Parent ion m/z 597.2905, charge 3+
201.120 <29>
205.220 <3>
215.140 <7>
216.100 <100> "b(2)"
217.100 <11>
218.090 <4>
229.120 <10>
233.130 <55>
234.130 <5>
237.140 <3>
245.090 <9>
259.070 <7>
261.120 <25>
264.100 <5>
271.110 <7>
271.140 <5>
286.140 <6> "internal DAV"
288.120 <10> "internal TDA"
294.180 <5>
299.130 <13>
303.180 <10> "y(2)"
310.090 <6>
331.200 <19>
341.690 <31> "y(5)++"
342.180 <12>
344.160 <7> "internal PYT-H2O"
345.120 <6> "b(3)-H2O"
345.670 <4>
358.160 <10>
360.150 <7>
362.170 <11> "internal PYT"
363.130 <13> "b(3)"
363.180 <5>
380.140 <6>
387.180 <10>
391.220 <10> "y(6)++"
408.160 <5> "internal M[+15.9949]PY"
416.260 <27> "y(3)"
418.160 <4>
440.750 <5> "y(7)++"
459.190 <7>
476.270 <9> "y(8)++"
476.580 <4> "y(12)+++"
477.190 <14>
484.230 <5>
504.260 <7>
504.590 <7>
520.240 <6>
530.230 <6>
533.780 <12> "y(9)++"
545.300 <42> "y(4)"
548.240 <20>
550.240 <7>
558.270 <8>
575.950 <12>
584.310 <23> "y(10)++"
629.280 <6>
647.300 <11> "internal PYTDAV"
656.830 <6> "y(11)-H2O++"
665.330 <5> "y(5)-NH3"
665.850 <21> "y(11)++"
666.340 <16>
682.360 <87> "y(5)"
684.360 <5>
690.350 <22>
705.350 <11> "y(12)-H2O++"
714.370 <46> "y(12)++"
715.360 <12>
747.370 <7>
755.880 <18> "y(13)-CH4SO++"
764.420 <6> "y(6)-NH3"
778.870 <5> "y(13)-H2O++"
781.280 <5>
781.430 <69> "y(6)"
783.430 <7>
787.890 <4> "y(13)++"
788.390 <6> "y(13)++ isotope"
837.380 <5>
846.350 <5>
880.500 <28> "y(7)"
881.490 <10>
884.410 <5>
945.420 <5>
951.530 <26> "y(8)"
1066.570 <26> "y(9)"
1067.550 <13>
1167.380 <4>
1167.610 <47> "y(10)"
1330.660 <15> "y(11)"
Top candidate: SQM[+15.9949]PYTDAVVHEIQR
Probability correct: 0.99
Lower-ranked matches: none in contention
Explained intensity: 60% | Bonds covered: 12 of 14 | Species: Rattus norvegicus | Precursor neutral mass: 1788.850 Da | Residues whose order the peaks leave open: S1-Q2, Q14-R15

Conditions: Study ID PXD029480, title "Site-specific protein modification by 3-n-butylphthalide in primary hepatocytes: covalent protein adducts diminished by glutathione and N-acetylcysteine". Derived from Rattus norvegicus. Primary rat hepatocyte proteins digested and analysed by LC-MS/MS on a Q Exactive HF-X to identify 3-OH-NBP-modified Cys, Lys and Ser sites. The digesting enzyme was trypsin. Source instrument: Q Exactive HF-X.